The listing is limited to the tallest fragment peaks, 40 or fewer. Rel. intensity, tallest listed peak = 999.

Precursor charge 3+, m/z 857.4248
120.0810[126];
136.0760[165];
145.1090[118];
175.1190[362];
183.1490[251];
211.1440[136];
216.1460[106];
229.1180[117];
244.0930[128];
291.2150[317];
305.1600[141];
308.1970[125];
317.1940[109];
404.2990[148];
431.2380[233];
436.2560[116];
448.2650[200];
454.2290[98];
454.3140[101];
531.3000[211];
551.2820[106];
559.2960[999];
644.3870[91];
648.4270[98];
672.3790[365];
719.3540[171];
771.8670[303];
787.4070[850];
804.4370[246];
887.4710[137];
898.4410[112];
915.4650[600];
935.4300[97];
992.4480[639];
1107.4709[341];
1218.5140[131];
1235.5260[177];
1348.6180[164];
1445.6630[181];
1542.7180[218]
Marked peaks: 175.1190 (y1 +R) | 719.3540 (y5) | 935.4300 (y7 +SE) | 992.4480 (y8 +G) | 1107.4709 (y9 +D) | 1235.5260 (y10 +Q) | 1348.6180 (y11 +L) | 1445.6630 (y12 +P) | 1542.7180 (y13 +P) | 771.8670 (y13++) | 216.1460 (b1 +[iTRAQ4plex]-A) | 317.1940 (b2 +T) | 431.2380 (b3 +N) | 559.2960 (b4 +Q) | 672.3790 (b5 +L) | 787.4070 (b6 +D) | 915.4650 (b7 +Q) | 305.1600 (y2-NH3) | 1218.5140 (y10-NH3) | 898.4410 (b7-NH3) | 531.3000 (a4) | 644.3870 (a5) | 887.4710 (a7) | 183.1490 (internal IP-CO) | 211.1440 (internal IP) | 229.1180 (internal LD) | 244.0930 (internal DQ) | 308.1970 (internal IPP) | 436.2560 (internal QIPP) | 454.2290 (internal DQIP) | 551.2820 (internal PPLQD) | 120.0810 (imm(F)) | 136.0760 (imm(Y)) | 145.1090 (tag ion)
Match: [iTRAQ4plex]-ATNQLDQIPPLQDGSESYFFR, probability 99%
Molecular formula: C112[13C]3H172N29[15N]O37 | Share of listed intensity explained: 88% | Bond coverage: 16 of 20 | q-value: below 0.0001 | Source protein: Sperm-associated antigen 8 (Spag8, Q3V0Q6) | Protein's organism: Mus musculus | Neutral mass: 2569.253 Da

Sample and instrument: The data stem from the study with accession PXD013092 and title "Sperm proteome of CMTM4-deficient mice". The biological source of the sample is Mus musculus. The sample: material: sperm; itraq mix: Cmtm4 knockout and wild type. The sample was digested using trypsin. Run on Q Exactive.